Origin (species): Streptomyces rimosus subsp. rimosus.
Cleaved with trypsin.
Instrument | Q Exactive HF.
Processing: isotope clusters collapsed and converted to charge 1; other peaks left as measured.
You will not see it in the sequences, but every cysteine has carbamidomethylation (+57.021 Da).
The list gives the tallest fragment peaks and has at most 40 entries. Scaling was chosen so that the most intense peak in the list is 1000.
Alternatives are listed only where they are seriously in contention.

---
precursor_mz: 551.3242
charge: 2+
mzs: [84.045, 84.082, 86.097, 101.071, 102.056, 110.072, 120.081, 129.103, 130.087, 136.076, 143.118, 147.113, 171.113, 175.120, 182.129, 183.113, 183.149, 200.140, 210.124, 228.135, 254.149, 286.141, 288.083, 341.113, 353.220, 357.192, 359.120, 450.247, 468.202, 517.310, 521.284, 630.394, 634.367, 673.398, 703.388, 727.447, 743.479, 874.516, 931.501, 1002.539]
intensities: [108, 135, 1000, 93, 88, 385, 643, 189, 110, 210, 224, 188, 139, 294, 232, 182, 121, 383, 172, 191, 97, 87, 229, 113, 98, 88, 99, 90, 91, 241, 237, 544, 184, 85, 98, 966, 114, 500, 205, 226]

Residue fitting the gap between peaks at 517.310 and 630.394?
Here the gap is 113.084, a match for leucine or isoleucine (L/I) with its residue mass of 113.084.

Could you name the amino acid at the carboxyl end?
Residue: arginine (R).

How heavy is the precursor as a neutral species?
By the relation M = (m/z − 1.00728) × 2, M is 1100.634 Da.

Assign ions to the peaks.
immonium Q-NH3 at 84.045, immonium L/I at 86.097, a1 at 101.071, immonium F at 120.081, internal-LG-CO at 143.118, internal-LG at 171.113, y1 at 175.120, a2 at 200.140, b2-H2O at 210.124, b2 at 228.135, b3-H2O at 357.192, y5 at 517.310, y6 at 630.394, y7 at 727.447, y8 at 874.516

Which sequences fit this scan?
QVFPLTALGR, probability 99%

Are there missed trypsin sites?
None were missed.